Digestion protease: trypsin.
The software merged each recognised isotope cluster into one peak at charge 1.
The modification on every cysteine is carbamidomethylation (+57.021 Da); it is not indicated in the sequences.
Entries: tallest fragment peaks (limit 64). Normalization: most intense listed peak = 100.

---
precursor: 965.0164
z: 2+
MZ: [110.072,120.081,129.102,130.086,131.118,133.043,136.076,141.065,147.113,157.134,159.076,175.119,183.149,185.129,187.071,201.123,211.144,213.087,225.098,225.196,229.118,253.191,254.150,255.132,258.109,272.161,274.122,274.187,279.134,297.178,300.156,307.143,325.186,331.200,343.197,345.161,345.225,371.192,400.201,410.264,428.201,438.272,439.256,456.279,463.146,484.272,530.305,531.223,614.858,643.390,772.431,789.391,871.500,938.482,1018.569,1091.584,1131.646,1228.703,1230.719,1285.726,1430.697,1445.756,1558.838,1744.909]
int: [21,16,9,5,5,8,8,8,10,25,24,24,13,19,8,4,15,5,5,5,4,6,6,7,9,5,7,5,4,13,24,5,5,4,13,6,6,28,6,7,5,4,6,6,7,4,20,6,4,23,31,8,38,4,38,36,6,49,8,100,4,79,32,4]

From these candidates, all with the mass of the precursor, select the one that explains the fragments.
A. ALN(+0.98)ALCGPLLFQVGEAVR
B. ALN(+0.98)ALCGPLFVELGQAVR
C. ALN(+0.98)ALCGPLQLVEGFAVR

Choose B, ALN(+0.98)ALCGPLFVELGQAVR.

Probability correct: 99%
Assignments: 120.081 imm F, 133.043 imm C(cam), 157.134 a2, 159.076 int N(+0.98)A-CO, 175.119 y1, 183.149 int PL-CO, 185.129 b2, 187.071 int N(+0.98)A, 201.123 int LN(+0.98)-CO, 211.144 int PL, 229.118 int LN(+0.98), 272.161 a3, 274.122 int LC, 274.187 y2, 300.156 b3, 343.197 a4, 345.161 int ALC, 345.225 y3, 371.192 b4, 456.279 a5, 484.272 b5, 530.305 y5, 614.858 y11²⁺, 643.390 y6, 772.431 y7, 871.500 y8, 1018.569 y9, 1131.646 y10, 1228.703 y11, 1285.726 y12, 1445.756 y13, 1558.838 y14, 1744.909 y16